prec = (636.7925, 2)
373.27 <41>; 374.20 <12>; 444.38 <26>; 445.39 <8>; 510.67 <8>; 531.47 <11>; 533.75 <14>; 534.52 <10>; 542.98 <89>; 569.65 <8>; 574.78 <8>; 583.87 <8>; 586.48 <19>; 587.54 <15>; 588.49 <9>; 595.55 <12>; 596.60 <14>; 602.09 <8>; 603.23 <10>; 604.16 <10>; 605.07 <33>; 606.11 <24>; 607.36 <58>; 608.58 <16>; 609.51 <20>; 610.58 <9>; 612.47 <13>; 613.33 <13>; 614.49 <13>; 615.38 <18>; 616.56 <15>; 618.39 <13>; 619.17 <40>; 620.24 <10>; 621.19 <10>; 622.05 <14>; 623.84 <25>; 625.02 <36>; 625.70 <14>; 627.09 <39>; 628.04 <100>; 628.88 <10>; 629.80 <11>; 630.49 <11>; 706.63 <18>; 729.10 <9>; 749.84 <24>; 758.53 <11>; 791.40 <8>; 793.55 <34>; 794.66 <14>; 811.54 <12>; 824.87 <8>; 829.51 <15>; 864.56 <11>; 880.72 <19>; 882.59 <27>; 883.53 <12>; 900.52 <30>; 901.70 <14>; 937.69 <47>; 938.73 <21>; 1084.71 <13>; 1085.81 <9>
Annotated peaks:
- 373.27: y3 +PEK
- 444.38: y4 +A
- 607.36: y5 +Y
- 706.63: y6 +V
- 793.55: y7 +S
- 880.72: y8 +S
- 937.69: y9 +G
- 1084.71: y10 +M(ox)
- 542.98: y10^2
- 586.48: y11^2 +S
- 829.51: b8
- 900.52: b9 +A
- 811.54: b8-H2O
- 882.59: b9-H2O
- 628.04: precursor-H2O^2
- 374.20: y3 isotope
- 445.39: y4 isotope
- 794.66: y7 isotope
- 883.53: b9-H2O isotope
- 901.70: b9 isotope
- 938.73: y9 isotope
- 1085.81: y10 isotope
Sequence: TSM(ox)GSSVYAPEK
P(correct): 0.99
Mods: oxidation on M3
Monoisotopic mass: 1271.5704 Da
Share of listed intensity explained: 51%
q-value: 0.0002
Organism: Selaginella moellendorffii
Neutral mass: 1271.570 Da

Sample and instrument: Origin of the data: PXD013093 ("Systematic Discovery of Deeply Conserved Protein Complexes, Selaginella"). Sample species: Selaginella moellendorffii. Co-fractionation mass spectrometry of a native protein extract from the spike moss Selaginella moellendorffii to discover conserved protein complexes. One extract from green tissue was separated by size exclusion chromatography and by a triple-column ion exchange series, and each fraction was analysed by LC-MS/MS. For digestion, trypsin was used. Data acquired on Orbitrap Fusion Lumos. The fragment scans are low resolution (about ±0.5 m/z).